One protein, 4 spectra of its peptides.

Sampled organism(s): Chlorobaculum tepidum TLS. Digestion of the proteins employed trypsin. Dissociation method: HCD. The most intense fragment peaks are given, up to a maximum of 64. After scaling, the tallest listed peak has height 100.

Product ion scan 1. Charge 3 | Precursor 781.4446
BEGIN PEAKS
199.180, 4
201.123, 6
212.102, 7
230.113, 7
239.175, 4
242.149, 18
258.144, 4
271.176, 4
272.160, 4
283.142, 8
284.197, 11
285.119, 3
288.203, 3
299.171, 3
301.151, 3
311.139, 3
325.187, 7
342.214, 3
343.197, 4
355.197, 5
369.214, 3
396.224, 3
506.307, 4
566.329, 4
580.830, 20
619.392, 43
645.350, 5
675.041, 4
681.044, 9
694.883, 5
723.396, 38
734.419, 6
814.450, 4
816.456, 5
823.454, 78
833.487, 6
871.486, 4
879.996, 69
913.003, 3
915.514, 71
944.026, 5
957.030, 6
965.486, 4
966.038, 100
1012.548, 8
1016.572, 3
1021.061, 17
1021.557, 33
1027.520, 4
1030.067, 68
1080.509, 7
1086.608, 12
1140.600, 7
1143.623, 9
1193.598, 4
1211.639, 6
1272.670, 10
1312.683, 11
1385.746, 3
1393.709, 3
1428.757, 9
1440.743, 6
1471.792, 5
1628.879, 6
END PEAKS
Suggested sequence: GLIQTAISLGVEGNRVDIFAIR
Match confidence: very high, 99%
Alternative assignments: none found
Fragment ions: 966.038 y18^2, 823.454 y15^2, 915.514 y17^2, 879.996 y16^2, 1030.067 y19^2, 619.392 y5, 723.396 y13^2, 1021.557 y19-17^2, 580.830 y10^2, 242.149 internal IQ, 1021.061 y19-18^2, 1086.608 y20^2, 284.197 b3, 1272.670 y11-17, 1143.623 y10-17, 1428.757 y13-17, 283.142 internal QTA-18, 230.113 internal QT, 212.102 internal QT-18, 325.187 internal IQT-18, 957.030 y18-18^2, 201.123 internal IS, 734.419 y6, 833.487 y7, 1628.879 y15-17, 645.350 y11^2, 816.456 y7-17, 694.883 y12^2, 566.329 b6-18, 871.486 y16-17^2, 271.176 y2-17, 258.144 internal SLG, 343.197 internal IQT, 272.160 internal AIS, 814.450 y15-18^2, 506.307 y4, 342.214 y3-17, 301.151 internal QTA, 288.203 y2
Looks chimeric with: SNTIFSDGESLLDTYEHLFR (3+), giving 965.486 y7, 1080.509 y8, 1193.598 y9, 1393.709 y11

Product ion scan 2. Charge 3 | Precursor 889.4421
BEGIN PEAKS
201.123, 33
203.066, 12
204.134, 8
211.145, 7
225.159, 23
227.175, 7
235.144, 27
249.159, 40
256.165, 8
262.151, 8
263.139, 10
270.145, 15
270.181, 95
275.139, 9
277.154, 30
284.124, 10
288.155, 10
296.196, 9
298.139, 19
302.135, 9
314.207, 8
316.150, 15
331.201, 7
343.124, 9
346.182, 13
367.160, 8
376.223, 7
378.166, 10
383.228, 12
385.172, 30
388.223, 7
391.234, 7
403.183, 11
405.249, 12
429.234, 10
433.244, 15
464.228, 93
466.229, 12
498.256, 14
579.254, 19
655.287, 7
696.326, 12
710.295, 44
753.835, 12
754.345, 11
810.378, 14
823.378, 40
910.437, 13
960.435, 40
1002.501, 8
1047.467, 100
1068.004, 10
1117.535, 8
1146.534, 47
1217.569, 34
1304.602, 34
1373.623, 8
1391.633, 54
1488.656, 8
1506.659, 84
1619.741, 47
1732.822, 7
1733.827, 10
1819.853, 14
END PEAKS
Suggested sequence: GVLYVDSLSLLDSSAVSHIMDAMSR
Match confidence: very high, 99%
Alternative assignments: none found
Fragment ions: 1047.467 y9, 270.181 b3, 464.228 y4, 1506.659 y14, 1391.633 y13, 1146.534 y10, 1619.741 y15, 710.295 y6, 823.378 y7, 960.435 y8, 249.159 internal LY-28, 1217.569 y11, 1304.602 y12, 201.123 internal SL, 277.154 internal LY, 235.144 internal YV-28, 579.254 y5, 298.139 internal DSL-18, 433.244 b4, 270.145 internal SLS-18, 316.150 internal DSL, 1819.853 y17, 810.378 y15^2, 910.437 y17^2, 405.249 a4, 203.066 internal DS, 753.835 y14^2, 696.326 y13^2, 403.183 y7-18^2, 288.155 internal SLS, 378.166 internal YVD, 1068.004 y20^2, 284.124 internal VDS-18, 1733.827 y16 13C, 429.234 internal SLLD, 263.139 internal YV, 302.135 internal VDS, 296.196 internal LSL-18, 1488.656 y14-18, 314.207 internal LSL, 262.151 y2, 1373.623 y13-18, 1117.535 y21^2, 1732.822 y16, 227.175 internal LL, 376.223 internal VLY

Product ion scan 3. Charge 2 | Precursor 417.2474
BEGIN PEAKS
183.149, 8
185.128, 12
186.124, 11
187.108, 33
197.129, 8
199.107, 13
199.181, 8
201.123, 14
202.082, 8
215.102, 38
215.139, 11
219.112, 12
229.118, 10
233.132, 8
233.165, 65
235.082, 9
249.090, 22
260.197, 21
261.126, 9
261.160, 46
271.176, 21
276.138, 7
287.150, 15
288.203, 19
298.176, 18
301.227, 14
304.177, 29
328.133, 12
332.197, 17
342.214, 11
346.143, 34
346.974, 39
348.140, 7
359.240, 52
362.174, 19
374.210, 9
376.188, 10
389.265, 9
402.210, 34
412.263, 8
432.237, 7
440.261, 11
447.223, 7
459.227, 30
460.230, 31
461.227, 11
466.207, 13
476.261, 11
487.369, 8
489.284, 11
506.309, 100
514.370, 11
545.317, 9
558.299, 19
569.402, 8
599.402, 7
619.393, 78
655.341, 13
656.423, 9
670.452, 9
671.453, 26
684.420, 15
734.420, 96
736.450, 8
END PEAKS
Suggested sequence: VDIFAIR
Match confidence: very high, 99%
Alternative assignments: none found
Fragment ions: 506.309 y4, 734.420 y6, 619.393 y5, 359.240 y3, 215.102 b2, 187.108 a2, 271.176 y2-17, 288.203 y2, 332.197 internal IFA, 342.214 y3-17, 489.284 y4-17, 376.188 internal DIF, 447.223 internal DIFA

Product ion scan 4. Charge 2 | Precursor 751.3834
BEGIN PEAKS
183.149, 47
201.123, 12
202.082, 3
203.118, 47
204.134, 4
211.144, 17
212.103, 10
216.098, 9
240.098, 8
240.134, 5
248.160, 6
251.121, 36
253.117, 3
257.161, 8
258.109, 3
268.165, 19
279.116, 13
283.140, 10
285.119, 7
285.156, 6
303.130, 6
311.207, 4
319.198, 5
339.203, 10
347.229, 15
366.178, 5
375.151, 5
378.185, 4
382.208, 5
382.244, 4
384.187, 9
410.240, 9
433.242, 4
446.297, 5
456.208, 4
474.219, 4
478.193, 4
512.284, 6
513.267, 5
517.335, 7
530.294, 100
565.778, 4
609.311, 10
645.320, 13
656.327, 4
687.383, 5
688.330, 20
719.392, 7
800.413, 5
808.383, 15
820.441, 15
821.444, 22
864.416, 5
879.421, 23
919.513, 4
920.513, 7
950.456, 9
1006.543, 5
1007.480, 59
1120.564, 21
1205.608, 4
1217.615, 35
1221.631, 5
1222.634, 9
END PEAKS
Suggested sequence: GNIPLGAAYDPNATK
Match confidence: very high, 99%
Alternative assignments: none found
Fragment ions: 530.294 y5, 1007.480 y10, 183.149 internal IP-28, 1217.615 y12, 879.421 y8, 1120.564 y11, 268.165 internal PLG, 211.144 internal IP, 808.383 y7, 645.320 y6, 283.140 internal PNA, 339.203 internal PLGA, 609.311 y12^2, 212.103 internal PN, 950.456 y9, 410.240 internal PLGAA, 384.187 internal PNAT, 257.161 a3, 285.156 b3, 248.160 y2, 512.284 y5-18, 513.267 y5-17, 382.208 b4, 319.198 y3, 433.242 y4

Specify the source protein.
Magnesium-chelatase 67 kDa subunit (bchD, Q93SW0).

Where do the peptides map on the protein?
GVLYVDSLSLLDSSAVSHIMDAMSR (96-120), GLIQTAISLGVEGNRVDIFAIR (220-241), VDIFAIR (235-241), GNIPLGAAYDPNATK (539-553).

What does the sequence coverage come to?
62 out of 620 residues (10%).